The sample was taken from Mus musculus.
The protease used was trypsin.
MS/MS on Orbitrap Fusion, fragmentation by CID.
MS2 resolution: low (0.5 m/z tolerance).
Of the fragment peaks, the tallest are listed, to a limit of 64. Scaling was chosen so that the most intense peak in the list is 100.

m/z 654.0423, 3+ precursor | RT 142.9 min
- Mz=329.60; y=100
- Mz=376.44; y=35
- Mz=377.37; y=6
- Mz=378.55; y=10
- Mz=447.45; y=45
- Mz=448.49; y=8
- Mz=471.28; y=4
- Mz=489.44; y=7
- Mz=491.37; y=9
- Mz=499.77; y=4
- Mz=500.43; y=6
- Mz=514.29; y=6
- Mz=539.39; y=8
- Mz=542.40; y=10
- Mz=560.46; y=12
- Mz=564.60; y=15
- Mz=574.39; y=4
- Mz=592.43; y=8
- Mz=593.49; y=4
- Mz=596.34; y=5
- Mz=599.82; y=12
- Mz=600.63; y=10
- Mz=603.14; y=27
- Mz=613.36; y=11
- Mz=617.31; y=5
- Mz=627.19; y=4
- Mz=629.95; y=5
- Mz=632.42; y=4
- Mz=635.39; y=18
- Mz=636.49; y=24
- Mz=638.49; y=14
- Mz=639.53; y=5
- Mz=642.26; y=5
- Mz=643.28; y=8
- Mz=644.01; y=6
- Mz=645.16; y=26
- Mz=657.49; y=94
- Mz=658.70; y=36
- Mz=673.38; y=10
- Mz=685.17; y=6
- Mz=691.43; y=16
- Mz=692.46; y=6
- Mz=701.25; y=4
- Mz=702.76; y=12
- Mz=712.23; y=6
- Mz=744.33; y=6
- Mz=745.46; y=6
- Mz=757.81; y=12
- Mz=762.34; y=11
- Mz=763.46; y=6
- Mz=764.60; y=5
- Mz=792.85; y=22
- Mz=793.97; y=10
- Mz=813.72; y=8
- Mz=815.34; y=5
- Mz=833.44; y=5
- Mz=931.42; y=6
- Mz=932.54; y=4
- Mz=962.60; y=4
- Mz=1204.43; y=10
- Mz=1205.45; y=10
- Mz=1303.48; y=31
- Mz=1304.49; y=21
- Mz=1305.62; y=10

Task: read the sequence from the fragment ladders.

Precursor: m/z 654.0423; charge: 3+; neutral mass: 1959.105 Da.

y series | from C-terminus | start H2O + H+ (19.018):
y1 376.44: +357.42 = K(+229.16)
y2 447.45: +71.01 = A
y3 560.46: +113.01 = L/I
y4 657.49: +97.03 = P
Subtracting the last y ion from MH+: 1302.62 = an unread stretch

For the b series, read from the N-terminus and start from a proton (1.007):
b? 491.37: +490.36 = an unread stretch
b? 592.43: +101.06 = T
b? 691.43: +99.00 = V
b? 762.34: +70.91 = A
b? 833.44: +71.10 = A
b? 962.60: +129.16 = E
b? 1204.43: +241.83 = tentatively E + L/I, or N + Q, order unknown
b? 1303.48: +99.05 = V

The steps fix <gap 490.36>TVAAE<gap 241.83>VPLAK[TMT6plex], where a mass stands for residues that they leave open. Mass does not tell L from I, so L stands for either.

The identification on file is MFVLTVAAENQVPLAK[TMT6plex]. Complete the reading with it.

MFVL weighs 490.261, for the gap of 490.36.
NQ weighs 242.102, for the gap of 241.83.
Whole peptide: calculated 1959.107 Da, measured 1959.105.

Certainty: very high
Assigned peaks: 329.60 y4^2+; 376.44 y1; 377.37 y1 isotope; 447.45 y2; 448.49 y2 isotope; 491.37 b4; 542.40 y3-H2O; 560.46 y3; 564.60 y8^2+; 574.39 b5-H2O; 592.43 b5; 593.49 b5 isotope; 599.82 y9^2+; 603.14 b11^2+; 635.39 y10^2+; 643.28 b12-H2O^2+; 657.49 y4; 673.38 b6-H2O; 685.17 y11^2+; 691.43 b6; 692.46 b6 isotope; 757.81 b14^2+; 762.34 b7; 763.46 b7 isotope; 792.85 b15^2+; 833.44 b8; 962.60 b9; 1204.43 b11; 1205.45 b11 isotope; 1303.48 b12; 1304.49 b12 isotope